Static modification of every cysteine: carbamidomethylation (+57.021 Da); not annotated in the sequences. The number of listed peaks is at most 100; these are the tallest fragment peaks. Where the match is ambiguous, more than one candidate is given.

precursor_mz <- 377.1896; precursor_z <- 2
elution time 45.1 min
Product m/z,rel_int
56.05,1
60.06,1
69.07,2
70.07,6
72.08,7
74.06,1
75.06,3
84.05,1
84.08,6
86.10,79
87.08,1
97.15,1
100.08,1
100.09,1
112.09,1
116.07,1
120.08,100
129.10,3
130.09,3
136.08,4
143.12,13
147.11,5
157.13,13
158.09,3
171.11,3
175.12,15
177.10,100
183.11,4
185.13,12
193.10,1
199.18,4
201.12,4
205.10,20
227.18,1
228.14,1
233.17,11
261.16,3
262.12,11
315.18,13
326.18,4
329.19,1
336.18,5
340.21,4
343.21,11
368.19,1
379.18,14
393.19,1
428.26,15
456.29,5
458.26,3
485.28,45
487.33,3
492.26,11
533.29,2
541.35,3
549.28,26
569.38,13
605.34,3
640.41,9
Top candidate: GFGLGM[Oxidation]R
Probability correct: 0.95
PTMs: oxidation on M6
Chemical formula: C32H52N10O9S
Calculated mass: 752.3639 Da
Precursor error: +0.9 ppm
Backbone bonds with an ion: 4 of 6
Source protein: NADH-quinone oxidoreductase subunit I (nuoI, A1B486)
Residues: 20-26
Observed mass: 752.365 Da
Order not shown by the fragments: G1-F2, G5-M6
Fragment matches: imm(L/I) at 86.10, imm(R-NH3) at 112.09, imm(F) at 120.08, int. GL-CO at 143.12, y1-NH3 at 158.09, int. GL at 171.11, y1 at 175.12, a2 at 177.10, b2 at 205.10, int. GLG at 228.14, b3 at 262.12, y3-CH4SO at 315.18, prec-H2O++ at 368.19, y3 at 379.18, y4-CH4SO at 428.26, y5-CH4SO at 485.28, y4 at 492.26, y5 at 549.28
Further peaks fit a co-eluting peptide: IAIIPAR, charge 2, m/z 377.25; its peaks: b2 at 185.13, y3 at 343.21, y4 at 456.29, y5 at 569.38, y6 at 640.41

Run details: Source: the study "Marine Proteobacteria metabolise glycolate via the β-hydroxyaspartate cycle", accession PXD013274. Biological source: Paracoccus denitrificans PD1222. Sample conditions: strain: PD1222; material: cells; time: mid-exponential phase; extract: SDS lysate, tryptic peptides (SP3). Digestion: trypsin. For these measurements the instrument was Q Exactive.